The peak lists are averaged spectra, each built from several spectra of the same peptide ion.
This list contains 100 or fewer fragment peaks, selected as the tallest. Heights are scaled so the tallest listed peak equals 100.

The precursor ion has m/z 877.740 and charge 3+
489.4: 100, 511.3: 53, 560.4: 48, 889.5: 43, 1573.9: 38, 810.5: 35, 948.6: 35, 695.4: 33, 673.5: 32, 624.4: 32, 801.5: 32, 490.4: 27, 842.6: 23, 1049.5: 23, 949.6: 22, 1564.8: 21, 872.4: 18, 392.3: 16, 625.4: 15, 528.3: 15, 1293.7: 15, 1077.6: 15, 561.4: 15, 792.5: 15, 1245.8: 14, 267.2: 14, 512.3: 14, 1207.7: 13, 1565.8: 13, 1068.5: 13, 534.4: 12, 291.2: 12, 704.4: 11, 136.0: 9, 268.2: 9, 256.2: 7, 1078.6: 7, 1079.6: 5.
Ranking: {"(+42.01)-SHDELADKEPSSSEEFQLAPTGSK": "99%"}
Modifications: acetylation on the N-terminus | Chemical formula: C111H171N29O45 | Theoretical neutral mass: 2630.1984 Da | Cleavages seen: 15 of 23 | Residues the ladder does not order: S1-H2, D3-E4, K8-E9, P10-S12, S13-E14, G22-K24
Marked peaks:
ion	m/z
y5	489.4
b4	511.3
y6	560.4
b7	810.5
y9	948.6
b6	695.4
y7	673.5
b5	624.4
y8	801.5
y5 iso1	490.4
b15++	842.6
b9-H2O	1049.5
y9 iso1	949.6
y15	1564.8
y4	392.3
b5 iso1	625.4
y12	1293.7
y10	1077.6
y6 iso1	561.4
b7-H2O	792.5
b2	267.2
b4 iso1	512.3
y15 iso1	1565.8
b9++	534.4
y3	291.2
b13-H2O++	704.4
b4++	256.2
y10 iso1	1078.6

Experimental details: Sample: Zea mays. The method of fragmentation was HCD. Expect fragment mass errors of up to 0.5 m/z.